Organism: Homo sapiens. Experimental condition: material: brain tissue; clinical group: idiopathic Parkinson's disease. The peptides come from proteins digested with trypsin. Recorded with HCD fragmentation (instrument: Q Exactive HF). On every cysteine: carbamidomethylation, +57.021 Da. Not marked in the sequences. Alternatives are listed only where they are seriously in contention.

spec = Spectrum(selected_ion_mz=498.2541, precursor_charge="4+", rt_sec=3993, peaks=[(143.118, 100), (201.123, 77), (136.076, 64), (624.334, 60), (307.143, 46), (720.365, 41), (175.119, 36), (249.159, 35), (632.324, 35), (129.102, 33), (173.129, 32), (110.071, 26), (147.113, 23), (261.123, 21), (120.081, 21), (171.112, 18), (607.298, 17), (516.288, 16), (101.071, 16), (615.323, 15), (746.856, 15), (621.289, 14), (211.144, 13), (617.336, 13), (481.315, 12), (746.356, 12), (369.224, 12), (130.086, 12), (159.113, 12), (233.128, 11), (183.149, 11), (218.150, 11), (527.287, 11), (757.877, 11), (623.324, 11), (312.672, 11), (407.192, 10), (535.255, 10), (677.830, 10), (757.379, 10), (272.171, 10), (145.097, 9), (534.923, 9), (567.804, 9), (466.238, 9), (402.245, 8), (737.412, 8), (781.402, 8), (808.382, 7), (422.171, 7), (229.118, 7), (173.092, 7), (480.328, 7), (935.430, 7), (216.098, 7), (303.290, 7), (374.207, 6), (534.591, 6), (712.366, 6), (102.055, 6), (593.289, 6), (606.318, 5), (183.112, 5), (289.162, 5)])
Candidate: GLSLQHIGRPHSGIDDCK
Assignment confidence: 90%
PTMs: only the fixed ones; Error: +1.1 ppm; Matched intensity: 31%; Bond coverage: 7 of 17; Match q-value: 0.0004; Species: Homo sapiens
Peak assignments: 147.113 y1+ | 307.143 y2+ | 422.171 y3+ | 621.289 y11++ | 677.830 y12++ | 746.356 y13++ | 607.298 y16+++ | 171.112 b2+ | 129.102 y1-H2O+ | 130.086 y1-NH3+ | 143.118 a2+ | 466.238 internal-SLQH | 101.071 imm Q | 110.071 imm H | 746.856 y13++ M+1